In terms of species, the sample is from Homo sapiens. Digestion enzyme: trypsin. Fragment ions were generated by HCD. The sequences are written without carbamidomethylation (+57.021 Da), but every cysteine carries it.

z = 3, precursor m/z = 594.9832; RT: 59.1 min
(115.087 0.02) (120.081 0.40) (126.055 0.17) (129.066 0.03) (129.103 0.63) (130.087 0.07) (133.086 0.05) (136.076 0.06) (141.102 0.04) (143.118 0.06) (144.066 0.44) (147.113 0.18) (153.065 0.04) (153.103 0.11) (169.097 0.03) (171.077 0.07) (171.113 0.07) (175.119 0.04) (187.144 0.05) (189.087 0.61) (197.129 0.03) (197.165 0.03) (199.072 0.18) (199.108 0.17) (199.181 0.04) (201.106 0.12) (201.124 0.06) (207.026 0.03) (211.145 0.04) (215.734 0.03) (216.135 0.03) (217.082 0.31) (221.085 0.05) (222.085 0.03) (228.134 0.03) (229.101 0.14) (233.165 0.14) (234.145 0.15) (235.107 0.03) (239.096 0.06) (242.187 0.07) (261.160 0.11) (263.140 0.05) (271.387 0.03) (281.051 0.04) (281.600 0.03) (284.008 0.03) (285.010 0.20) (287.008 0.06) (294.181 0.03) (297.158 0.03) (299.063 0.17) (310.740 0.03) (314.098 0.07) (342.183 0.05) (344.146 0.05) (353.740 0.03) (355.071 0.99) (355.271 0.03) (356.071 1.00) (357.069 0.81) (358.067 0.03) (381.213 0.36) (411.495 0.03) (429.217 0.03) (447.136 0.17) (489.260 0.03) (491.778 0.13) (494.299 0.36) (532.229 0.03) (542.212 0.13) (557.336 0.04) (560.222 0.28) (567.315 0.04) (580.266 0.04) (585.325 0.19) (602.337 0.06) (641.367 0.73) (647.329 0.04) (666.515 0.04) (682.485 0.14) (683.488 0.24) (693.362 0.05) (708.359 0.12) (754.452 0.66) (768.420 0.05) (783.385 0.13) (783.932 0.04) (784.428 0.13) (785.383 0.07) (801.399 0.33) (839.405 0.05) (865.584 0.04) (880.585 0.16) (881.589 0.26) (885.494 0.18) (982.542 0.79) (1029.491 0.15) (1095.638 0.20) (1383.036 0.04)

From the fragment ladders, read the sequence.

Taking the precursor at m/z 594.9832 with its charge of 3+, we get a neutral mass of 1781.928 Da.

The y ions, taken from the C-terminus, build up from water plus a proton (19.018):
y1 147.113: +128.095 = K
y2 234.145: +87.032 = S
y3 381.213: +147.068 = F
y4 494.299: +113.086 = L/I
y5 641.367: +147.068 = F
y6 754.452: +113.085 = L/I
y7 885.494: +131.042 = M
y8 982.542: +97.048 = P
y9 1095.638: +113.096 = L/I
Difference between MH+ and the last y ion: 687.30 = an unresolved gap

From a start of one proton (1.007), the b ions read from the N-terminal end:
b2 217.082: +216.075 = maybe D + T, or E + S; order not shown
b4 447.136: +230.054 = a mass that would fit D + D
b5 560.222: +113.086 = L/I
b7 801.399: +241.177 = maybe K + L/I; order not shown
b9 1029.491: +228.092 = maybe D + L/I, or E + V, or M + P, or N + N; order not shown

Across the two ladders, b 560.222 to the complement of y 1095.638: 128.08 = K

These steps get as far as {216.075}{230.054}LKLPMLFLFSK, leaving the gaps open. L stands for leucine or isoleucine, which have the same mass.

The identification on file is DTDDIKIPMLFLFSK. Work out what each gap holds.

216.075 = DT (calculated 216.075)
230.054 = DD (calculated 230.054)
The whole peptide comes to 1781.927 Da, against 1781.928 measured.

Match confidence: high, 99%
Fragment matches: imm F (120.081), y1-H2O (129.103), y1-NH3 (130.087), y1 (147.113), a2 (189.087), b2-H2O (199.072), internal PM-CO (201.106), internal IP (211.145), y2-H2O (216.135), b2 (217.082), internal PM (229.101), internal LF-CO (233.165), y2 (234.145), internal FS (235.107), internal IK (242.187), internal LF (261.160), b3-H2O (314.098), internal IPM (342.183), internal DDI (344.146), internal IKI (355.271), y3 (381.213), b4 (447.136), y8 2+ (491.778), y4 (494.299), a5 (532.229), b5-H2O (542.212), b5 (560.222), internal PMLFL (602.337), y5 (641.367), b12-NH3 2+ (693.362), y6 (754.452), b7-H2O (783.385), y13 2+ (783.932), b7 (801.399), y7 (885.494), y8 (982.542), b9 (1029.491), y9 (1095.638)